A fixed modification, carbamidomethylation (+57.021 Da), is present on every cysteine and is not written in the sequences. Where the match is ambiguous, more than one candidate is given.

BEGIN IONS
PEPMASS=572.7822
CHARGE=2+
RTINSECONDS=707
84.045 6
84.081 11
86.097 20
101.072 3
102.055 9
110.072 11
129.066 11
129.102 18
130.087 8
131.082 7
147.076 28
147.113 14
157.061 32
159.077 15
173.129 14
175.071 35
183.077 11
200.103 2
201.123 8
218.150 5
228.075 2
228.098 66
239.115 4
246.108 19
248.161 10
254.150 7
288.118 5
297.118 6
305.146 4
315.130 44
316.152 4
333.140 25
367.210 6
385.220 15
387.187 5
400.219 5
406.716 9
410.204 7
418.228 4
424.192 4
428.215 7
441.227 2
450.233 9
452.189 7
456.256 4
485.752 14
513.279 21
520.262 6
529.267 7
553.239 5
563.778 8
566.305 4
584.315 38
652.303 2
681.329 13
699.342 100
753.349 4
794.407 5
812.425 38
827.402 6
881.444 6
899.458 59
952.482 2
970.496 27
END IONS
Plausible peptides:
  SSASIDAGAHTK | very strong, 99%
Modified residues: none
Calculated mass: 1143.5520 Da
Intensity explained: 89%
Measured neutral mass: 1143.550 Da
What each peak is: 699.34 = y7 | 228.10 = b3-H2O | 899.46 = y9 | 315.13 = b4-H2O | 584.32 = y6 | 812.43 = y8 | 175.07 = b2 | 157.06 = b2-H2O | 147.08 = a2 | 970.50 = y10 | 333.14 = b4 | 513.28 = y5 | 86.10 = imm L/I | 246.11 = b3 | 129.10 = y1-H2O | 159.08 = internal-SA | 385.22 = y3 | 173.13 = internal-SI-CO | 147.11 = y1 | 485.75 = y10^2 | 681.33 = y7-H2O | 84.08 = imm K-NH3 | 129.07 = internal-AG | 110.07 = imm H | 248.16 = y2 | 450.23 = y9^2 | 406.72 = y8^2 | 201.12 = internal-SI | 563.78 = precursor-H2O^2 | 130.09 = y1-NH3 | 428.22 = b5-H2O | 529.27 = y11^2 | 131.08 = internal-SA-CO | 881.44 = y9-H2O | 367.21 = y3-H2O | 520.26 = y11-H2O^2 | 387.19 = internal-ASID | 305.15 = a4 | 456.26 = y4 | 239.12 = internal-HT | 566.31 = y6-H2O | 316.15 = internal-SID | 101.07 = internal-AG-CO | 952.48 = y10-H2O | 200.10 = internal-AGA | 441.23 = y9-H2O^2

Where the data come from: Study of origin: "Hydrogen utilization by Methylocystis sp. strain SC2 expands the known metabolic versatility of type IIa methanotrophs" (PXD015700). The material is from Methylocystis hydrogenophila. Sample details: strain: SC2; material: cells. enzyme=trypsin. MS used: Q Exactive.